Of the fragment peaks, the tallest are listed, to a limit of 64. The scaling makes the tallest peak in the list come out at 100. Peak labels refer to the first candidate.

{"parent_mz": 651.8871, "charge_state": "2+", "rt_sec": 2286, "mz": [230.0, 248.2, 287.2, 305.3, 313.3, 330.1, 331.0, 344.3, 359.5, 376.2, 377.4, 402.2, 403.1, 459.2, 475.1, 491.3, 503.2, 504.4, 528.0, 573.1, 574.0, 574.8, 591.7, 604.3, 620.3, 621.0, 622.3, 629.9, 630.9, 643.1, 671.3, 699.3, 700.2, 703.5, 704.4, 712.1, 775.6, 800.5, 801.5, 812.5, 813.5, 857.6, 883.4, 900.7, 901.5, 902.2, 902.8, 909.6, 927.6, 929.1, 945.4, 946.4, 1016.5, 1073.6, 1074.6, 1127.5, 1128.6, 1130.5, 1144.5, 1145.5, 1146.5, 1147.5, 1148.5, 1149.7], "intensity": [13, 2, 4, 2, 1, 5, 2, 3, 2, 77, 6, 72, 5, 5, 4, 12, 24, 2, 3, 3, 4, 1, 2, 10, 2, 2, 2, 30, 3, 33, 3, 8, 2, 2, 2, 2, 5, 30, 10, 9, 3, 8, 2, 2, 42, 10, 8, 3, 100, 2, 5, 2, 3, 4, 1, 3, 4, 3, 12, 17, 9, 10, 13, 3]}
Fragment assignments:
- 376.2: y1 +K[+229.1629]
- 491.3: y2 +D
- 604.3: y3 +L
- 703.5: y4 +V
- 800.5: y5 +P
- 901.5: y6 +T
- 1016.5: y7 +D
- 287.2: b1 +[+229.1629]-G
- 402.2: b2 +D
- 503.2: b3 +T
- 699.3: b5 +PV
- 812.5: b6 +L
- 927.6: b7 +D
- 909.6: b7-H2O
- 475.1: a3
- 671.3: a5
- 643.1: parent-H2O(2+)
- 377.4: y1 M+1
- 403.1: b2 M+1
- 700.2: b5 M+1
- 801.5: y5 M+1
- 813.5: b6 M+1
Proposed sequence: [+229.1629]-GDTPVLDK[+229.1629], probability 99%
Monoisotopic mass: 1301.7597 Da | Cleavages seen: 7 of 7 | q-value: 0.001 | Neutral mass: 1301.760 Da | Order taken from the database: none

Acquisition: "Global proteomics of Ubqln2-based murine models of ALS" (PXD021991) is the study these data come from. Species in the dataset: Homo sapiens and Mus musculus. Digestion: trypsin. These are CID spectra. Fragment masses are of low resolution, good to about 0.5 m/z.